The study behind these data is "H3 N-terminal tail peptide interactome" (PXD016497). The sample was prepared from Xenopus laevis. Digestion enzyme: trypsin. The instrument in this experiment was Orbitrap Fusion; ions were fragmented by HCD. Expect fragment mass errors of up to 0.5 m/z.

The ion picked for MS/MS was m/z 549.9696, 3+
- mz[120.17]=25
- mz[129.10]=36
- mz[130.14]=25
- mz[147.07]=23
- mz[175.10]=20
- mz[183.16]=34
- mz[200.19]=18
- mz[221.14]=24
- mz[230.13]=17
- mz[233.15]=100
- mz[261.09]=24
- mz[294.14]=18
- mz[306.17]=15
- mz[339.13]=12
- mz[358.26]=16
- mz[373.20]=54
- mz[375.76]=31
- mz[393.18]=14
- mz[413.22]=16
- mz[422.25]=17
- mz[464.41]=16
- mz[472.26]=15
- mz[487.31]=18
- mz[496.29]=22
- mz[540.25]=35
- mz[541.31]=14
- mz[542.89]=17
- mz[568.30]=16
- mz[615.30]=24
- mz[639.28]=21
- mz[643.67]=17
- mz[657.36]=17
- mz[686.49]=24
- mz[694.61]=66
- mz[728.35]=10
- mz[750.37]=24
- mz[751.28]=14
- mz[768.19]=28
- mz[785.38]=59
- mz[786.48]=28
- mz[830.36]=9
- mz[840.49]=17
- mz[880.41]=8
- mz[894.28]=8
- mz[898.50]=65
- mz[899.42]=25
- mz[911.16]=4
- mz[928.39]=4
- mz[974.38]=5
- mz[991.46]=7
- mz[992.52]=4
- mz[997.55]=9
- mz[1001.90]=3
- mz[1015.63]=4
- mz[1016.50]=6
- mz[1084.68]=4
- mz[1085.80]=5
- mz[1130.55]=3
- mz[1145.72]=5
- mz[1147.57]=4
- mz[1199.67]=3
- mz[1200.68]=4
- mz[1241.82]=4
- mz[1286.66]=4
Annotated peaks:
120.17 imm. F
129.10 y1-H2O
147.07 y1
233.15 a2
261.09 b2
373.20 y3
375.76 b7^2+
393.18 y7^2+
487.31 y4
542.89 y10^2+
615.30 y5
643.67 y12^2+
694.61 y13^2+
728.35 y6
750.37 b7
768.19 y14^2+
785.38 y7
786.48 y7 13C
898.50 y8
899.42 y8 13C
997.55 y9
1015.63 b10-H2O
1084.68 y10
1199.67 y11
1286.66 y12
Possible identities:
1. LFTSDSVIGLKNPEK	0.99
Modified residues: none | Theoretical neutral mass: 1646.8879 Da | Mass error: -0.6 ppm